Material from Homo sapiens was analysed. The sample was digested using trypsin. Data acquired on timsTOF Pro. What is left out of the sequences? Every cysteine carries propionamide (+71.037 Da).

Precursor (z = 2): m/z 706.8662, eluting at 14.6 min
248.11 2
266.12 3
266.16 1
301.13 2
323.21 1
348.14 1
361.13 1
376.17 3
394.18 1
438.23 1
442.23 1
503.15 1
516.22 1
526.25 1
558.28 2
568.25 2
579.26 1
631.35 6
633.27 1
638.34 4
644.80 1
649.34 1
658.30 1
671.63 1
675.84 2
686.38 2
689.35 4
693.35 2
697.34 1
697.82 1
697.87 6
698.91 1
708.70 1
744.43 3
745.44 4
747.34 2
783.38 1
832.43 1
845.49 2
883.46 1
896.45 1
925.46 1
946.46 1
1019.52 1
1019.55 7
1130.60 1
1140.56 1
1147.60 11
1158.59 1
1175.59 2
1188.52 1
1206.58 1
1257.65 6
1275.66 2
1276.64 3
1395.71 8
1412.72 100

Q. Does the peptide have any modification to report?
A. Negative.

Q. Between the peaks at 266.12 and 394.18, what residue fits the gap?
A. The distance between the peaks is 128.06, which fits the residue mass of glutamine (Q), 128.06.

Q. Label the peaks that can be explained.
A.
- y6, 631.35
- y7, 744.43
- y8, 845.49
- y10, 1019.55
- y11, 1147.60
- y12, 1275.66
- y12 2+, 638.34
- b2, 266.12
- b3, 394.18
- b5, 568.25
- y12-H2O, 1257.65
- b2-H2O, 248.11
- b3-H2O, 376.17
- parent, 1412.72

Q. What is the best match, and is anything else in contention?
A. {"HQQSSTLGNSVVR": 0.99}

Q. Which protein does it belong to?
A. Dedicator of cytokinesis protein 9 (DOCK9, Q9BZ29), residues 1279 to 1291.

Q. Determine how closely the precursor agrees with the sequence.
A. Compared with the calculated m/z (706.8657), the error amounts to +0.7 ppm.

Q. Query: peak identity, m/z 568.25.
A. The annotation at m/z 568.25 is b5, which stands for the first 5 residues (HQQSS), charge 1+.